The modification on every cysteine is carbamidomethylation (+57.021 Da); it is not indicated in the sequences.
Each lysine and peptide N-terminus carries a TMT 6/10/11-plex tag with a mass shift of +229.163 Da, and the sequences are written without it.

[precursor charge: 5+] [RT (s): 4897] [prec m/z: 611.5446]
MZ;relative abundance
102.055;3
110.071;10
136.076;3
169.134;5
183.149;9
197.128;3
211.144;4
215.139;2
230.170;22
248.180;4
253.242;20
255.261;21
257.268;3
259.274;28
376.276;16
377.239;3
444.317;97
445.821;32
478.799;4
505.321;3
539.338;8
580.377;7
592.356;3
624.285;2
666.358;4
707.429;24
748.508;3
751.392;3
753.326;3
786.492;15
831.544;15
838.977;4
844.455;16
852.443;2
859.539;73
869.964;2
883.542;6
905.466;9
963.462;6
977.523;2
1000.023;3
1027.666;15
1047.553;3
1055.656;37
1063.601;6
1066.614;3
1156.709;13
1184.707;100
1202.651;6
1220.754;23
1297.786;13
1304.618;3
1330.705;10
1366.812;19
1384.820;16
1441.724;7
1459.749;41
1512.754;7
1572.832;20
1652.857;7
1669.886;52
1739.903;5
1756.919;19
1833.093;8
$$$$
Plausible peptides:
#1 KGSQPVEISPIEQSHRDPAYK, probability 0.99
Chemical formula: C127[13C]12H224N33[15N]3O40
Monoisotopic mass: 3052.6914 Da
Mass error: -1.6 ppm
Share of listed intensity explained: 62%
Bonds covered: 13 of 20
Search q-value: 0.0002
Source protein: Dynein intermediate chain 2, axonemal (MGAL_10B003073, A0A8B6HJV7)
Residues: 247-267
Measured neutral mass: 3052.687 Da
Peak assignments: 376.276 = y1, 539.338 = y2, 707.429 = y4, 1202.651 = y8, 1330.705 = y9, 1459.749 = y10, 1572.832 = y11, 1669.886 = y12, 1756.919 = y13, 1000.023 = y15^2, 859.539 = b4, 478.799 = b5^2, 1055.656 = b6, 1184.707 = b7, 1297.786 = b8, 1384.820 = b9, 1652.857 = y12-NH3, 1739.903 = y13-NH3, 869.964 = y13-H2O^2, 1366.812 = b9-H2O, 831.544 = a4, 1027.666 = a6, 1156.709 = a7, 169.134 = internal PV-CO, 183.149 = internal PI-CO, 197.128 = internal PV, 211.144 = internal PI, 102.055 = imm E, 110.071 = imm H, 136.076 = imm Y, 230.170 = intact tag

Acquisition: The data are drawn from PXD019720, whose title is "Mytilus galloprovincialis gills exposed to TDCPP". Species sampled: Mytilus galloprovincialis. The sample: run type: fraction series; material: gills; mixed conditions: control, solvent control (acetone) and TDCPP 10 µg/L at 7 and 28 days; extract: high pH reversed-phase peptide fraction; fraction: fraction 7. Digestion of the proteins employed trypsin. Run on LTQ Orbitrap Elite.